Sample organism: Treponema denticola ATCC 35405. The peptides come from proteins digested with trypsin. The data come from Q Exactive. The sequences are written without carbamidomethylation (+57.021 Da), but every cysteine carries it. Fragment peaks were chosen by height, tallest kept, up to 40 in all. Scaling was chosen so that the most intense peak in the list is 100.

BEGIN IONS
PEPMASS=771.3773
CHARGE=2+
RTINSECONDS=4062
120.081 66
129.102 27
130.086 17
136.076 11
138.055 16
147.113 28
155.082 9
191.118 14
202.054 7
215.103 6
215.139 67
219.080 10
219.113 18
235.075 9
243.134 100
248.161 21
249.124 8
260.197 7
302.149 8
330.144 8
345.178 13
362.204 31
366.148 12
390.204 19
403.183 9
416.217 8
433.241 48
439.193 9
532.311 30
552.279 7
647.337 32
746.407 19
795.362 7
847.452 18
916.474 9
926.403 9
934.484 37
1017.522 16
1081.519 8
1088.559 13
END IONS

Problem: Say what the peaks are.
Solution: 147.11: y1+ +K, 248.16: y2+ +T, 362.20: y3+ +N, 433.24: y4+ +A, 532.31: y5+ +V, 647.34: y6+ +D, 746.41: y7+ +V, 847.45: y8+ +T, 934.48: y9+ +S, 1081.52: y10+ +M[Oxidation], 243.13: b2+ +LE, 390.20: b3+ +F, 129.10: y1-H2O+, 130.09: y1-NH3+, 345.18: y3-NH3+, 416.22: y4-NH3+, 916.47: y9-H2O+, 1017.52: y10-CH4SO+, 1088.56: y11-CH4SO+, 215.14: a2+, 191.12: int. FA-CO, 215.10: int. VD, 219.08: int. AM[Oxidation], 219.11: int. FA, 235.08: int. M[Oxidation]S, 366.15: int. FAM[Oxidation], 403.18: int. STVD, 120.08: imm. F

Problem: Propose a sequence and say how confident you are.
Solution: {"LEFAM[Oxidation]STVDVANTK": "very high, 99%"}

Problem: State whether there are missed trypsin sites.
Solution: None were missed.

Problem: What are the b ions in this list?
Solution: b2 and b3.